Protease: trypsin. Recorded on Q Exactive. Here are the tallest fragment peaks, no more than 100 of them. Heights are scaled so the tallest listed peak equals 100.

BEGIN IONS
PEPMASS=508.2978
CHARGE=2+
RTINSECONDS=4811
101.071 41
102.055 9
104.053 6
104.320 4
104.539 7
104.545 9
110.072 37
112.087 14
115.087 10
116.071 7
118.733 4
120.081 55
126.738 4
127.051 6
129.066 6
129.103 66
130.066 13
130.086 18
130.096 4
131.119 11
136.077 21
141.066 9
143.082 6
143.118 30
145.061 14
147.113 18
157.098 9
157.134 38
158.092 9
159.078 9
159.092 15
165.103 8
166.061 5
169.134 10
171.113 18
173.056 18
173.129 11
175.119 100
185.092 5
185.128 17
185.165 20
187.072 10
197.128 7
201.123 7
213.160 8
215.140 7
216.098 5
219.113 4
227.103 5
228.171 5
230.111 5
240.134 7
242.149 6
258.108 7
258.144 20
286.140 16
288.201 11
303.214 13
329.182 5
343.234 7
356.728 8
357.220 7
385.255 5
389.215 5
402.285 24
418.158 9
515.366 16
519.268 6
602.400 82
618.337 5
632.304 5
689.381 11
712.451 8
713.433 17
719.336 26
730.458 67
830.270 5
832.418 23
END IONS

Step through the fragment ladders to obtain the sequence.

The precursor appears at m/z 508.2978 with charge 2+; its neutral mass is 1014.581 Da.

The y ladder begins at 19.018 (water plus a proton) and is read from the C-terminus:
y1 175.119: +156.101 = R
y2 303.214: +128.095 = K
y3 402.285: +99.071 = V
y4 515.366: +113.081 = L/I
y5 602.400: +87.034 = S
y6 730.458: +128.058 = Q
Spacing between the final y ion and MH+: 285.13 = perhaps E + R, or V + W (order unknown)

Starting from a proton (1.007), the b series reads from the N-terminus:
b2 173.056: +172.049 = perhaps D + G (order unknown)
b3 286.140: +113.084 = L/I

Together the steps give {172.049}LQSLVKR, with each open stretch written as its mass. Read L as L or I.

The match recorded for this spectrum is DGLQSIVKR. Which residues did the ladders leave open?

DG accounts for the 172.049 gap (calc. 172.048).
Whole peptide: calculated 1014.582 Da, measured 1014.581.

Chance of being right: 99%
Peaks accounted for:
175.12: y1+
303.21: y2+
402.29: y3+
515.37: y4+
602.40: y5+
730.46: y6+
173.06: b2+
286.14: b3+
158.09: y1-NH3+
385.26: y3-NH3+
712.45: y6-H2O+
713.43: y6-NH3+
356.73: y6-H2O++
357.22: y6-NH3++
145.06: a2+
258.14: a3+
329.18: int LQS
101.07: immonium Q
112.09: immonium R-NH3